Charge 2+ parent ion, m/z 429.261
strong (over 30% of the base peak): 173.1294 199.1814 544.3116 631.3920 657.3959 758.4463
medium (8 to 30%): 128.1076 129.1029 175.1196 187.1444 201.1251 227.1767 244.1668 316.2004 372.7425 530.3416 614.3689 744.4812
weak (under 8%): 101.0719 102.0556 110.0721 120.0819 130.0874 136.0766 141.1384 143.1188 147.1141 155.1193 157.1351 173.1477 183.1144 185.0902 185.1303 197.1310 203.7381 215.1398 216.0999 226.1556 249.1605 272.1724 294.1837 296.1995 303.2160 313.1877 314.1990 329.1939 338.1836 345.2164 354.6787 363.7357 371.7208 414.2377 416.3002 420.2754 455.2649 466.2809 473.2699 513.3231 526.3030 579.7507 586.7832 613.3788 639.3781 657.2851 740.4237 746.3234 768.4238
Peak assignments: y1 at 147.1141; y2 at 244.1668; y3 at 345.2164; y4 at 473.2699; y5 at 544.3116; y6 at 657.3959; y6^2+ at 329.1939; y7 at 758.4463; b2 at 201.1251; y1-18 at 129.1029; y1-17 at 130.0874; y2-18 at 226.1556; y4-18 at 455.2649; y5-18 at 526.3030; y6-18 at 639.3781; y7-18 at 740.4237; b2-18 at 183.1144; b3-18 at 296.1995; a2 at 173.1294; int LAQ at 313.1877; int TLAQ at 414.2377; imm. Q at 101.0719
Interpretation: VTLAQTPK - secure
Mods: none
Chemical formula: C38H68N10O12
Intensity explained: 44%
Bond coverage: 7 of 7
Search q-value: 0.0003
Precursor neutral mass: 856.507 Da
Residues the ladder does not order: none

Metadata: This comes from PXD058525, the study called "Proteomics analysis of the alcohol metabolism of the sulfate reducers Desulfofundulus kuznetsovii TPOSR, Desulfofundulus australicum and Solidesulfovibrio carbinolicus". Proteolysis: trypsin. Acquisition: HCD on Orbitrap Exploris 480.